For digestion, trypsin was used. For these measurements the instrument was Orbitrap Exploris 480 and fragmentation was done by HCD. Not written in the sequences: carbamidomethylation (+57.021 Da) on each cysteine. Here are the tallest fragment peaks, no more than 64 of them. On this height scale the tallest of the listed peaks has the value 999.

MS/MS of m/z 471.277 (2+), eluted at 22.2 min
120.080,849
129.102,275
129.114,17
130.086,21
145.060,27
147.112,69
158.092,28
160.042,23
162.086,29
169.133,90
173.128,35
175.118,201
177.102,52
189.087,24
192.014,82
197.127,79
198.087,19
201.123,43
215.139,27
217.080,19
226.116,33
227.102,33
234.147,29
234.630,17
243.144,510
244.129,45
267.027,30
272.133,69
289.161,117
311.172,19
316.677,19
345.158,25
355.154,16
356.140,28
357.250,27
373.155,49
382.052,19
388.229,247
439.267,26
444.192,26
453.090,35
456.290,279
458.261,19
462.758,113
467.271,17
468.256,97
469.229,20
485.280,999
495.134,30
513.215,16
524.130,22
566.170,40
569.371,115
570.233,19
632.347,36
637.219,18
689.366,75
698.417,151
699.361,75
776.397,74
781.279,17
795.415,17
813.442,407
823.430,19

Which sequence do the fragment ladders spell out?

For the precursor at m/z 471.277 in charge state 2+, the neutral mass is 940.539 Da.

y series, read from the C-terminus, beginning at water plus a proton (19.018):
y1 175.118: +156.100 = R
y? 456.290: +281.172 = a gap (residues unknown)
y? 569.371: +113.081 = L/I
y? 698.417: +129.046 = E
y? 813.442: +115.025 = D
The gap from the last y ion to the whole peptide (MH+) is 128.10, which corresponds to K

Sequence with mass gaps: KDEL{281.172}R. Read L as L or I.

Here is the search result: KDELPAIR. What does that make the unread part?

Gap 281.172 -> PAI (281.174)
The peptide's calculated mass is 940.534 Da.

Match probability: 99%
Interpreted peaks: y_7 at 813.442, y_4 at 456.290, y_1 at 175.118, y_6 at 698.417, y_5 at 569.371, precursor-NH3++ at 462.758, b_2 at 244.129, b_2-H2O at 226.116, b_2-NH3 at 227.102, b_3-NH3 at 356.140, y_1-NH3 at 158.092, y_4-NH3 at 439.267, b_4-NH3 at 469.229, immonium R at 129.114